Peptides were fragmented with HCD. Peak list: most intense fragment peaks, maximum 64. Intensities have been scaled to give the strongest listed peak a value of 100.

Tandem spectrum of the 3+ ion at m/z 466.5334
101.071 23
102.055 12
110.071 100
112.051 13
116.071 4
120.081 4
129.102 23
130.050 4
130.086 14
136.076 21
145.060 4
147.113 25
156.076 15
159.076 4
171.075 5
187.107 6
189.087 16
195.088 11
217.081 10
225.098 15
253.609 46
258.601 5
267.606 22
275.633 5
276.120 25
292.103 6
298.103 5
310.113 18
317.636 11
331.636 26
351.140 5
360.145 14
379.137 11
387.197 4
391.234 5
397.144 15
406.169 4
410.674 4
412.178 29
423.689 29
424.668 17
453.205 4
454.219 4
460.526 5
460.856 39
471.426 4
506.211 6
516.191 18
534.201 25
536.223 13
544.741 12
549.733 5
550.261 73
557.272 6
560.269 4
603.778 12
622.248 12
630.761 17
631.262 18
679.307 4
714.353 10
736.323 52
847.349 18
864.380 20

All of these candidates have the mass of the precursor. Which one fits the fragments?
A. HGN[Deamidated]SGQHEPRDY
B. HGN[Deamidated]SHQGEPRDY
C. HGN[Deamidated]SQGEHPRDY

B (HGN[Deamidated]SHQGEPRDY). Matching the b and y ions to the spectrum gives 11 for A, 16 for B and 9 for C.

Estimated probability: 99%
Peaks accounted for: y3 (453.205), y4 (550.261), y4^2 (275.633), y5 (679.307), y6 (736.323), y7 (864.380), y9^2 (544.741), y11^2 (630.761), b2 (195.088), b3 (310.113), b4 (397.144), b5 (534.201), b5^2 (267.606), b6^2 (331.636), b7^2 (360.145), b8^2 (424.668), y7-NH3 (847.349), y7-H2O^2 (423.689), y9-NH3^2 (536.223), y11-NH3^2 (622.248), b3-H2O (292.103), b4-H2O (379.137), b5-H2O (516.191), b5-H2O^2 (258.601), b7-H2O^2 (351.140), a5 (506.211), parent-H2O^3 (460.526), parent-NH3^3 (460.856), internal-SH (225.098), internal-QGEP (412.178), Imm-Q (101.071), Imm-E (102.055), Imm-H (110.071), Imm-Y (136.076), y11^2 13C (631.262)